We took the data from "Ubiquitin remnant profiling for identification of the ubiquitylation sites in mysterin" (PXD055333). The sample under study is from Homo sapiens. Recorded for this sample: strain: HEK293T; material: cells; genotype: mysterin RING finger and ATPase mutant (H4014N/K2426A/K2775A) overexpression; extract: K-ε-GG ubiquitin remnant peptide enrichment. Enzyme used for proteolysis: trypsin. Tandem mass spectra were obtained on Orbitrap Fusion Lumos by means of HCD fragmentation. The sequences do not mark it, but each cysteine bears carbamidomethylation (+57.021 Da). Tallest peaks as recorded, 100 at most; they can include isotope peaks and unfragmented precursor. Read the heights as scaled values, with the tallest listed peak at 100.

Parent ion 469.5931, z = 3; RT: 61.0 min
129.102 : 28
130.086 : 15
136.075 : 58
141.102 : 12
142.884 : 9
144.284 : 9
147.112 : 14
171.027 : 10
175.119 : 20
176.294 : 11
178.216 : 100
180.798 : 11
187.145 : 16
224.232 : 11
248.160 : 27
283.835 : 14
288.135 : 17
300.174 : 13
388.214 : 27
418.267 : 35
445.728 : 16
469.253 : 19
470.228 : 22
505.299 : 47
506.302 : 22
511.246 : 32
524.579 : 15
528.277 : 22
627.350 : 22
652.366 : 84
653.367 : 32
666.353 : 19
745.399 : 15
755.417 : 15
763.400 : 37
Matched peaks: 147.112 y1 +K, 248.160 y2 +T, 418.267 y4 +GL, 505.299 y5 +S, 652.366 y6 +F, 528.277 b4, 627.350 b5 +V, 129.102 y1-18, 130.086 y1-17, 763.400 y7-17, 511.246 b4-17, 506.302 y5 iso1, 653.367 y6 iso1
Leading candidate: GK[GG]LDVQFSGLTK [confident]
Modified residues: a diglycine remnant of ubiquitin on K2 | Precursor error: +0.7 ppm | Taxon: Homo sapiens | Neutral mass: 1405.757 Da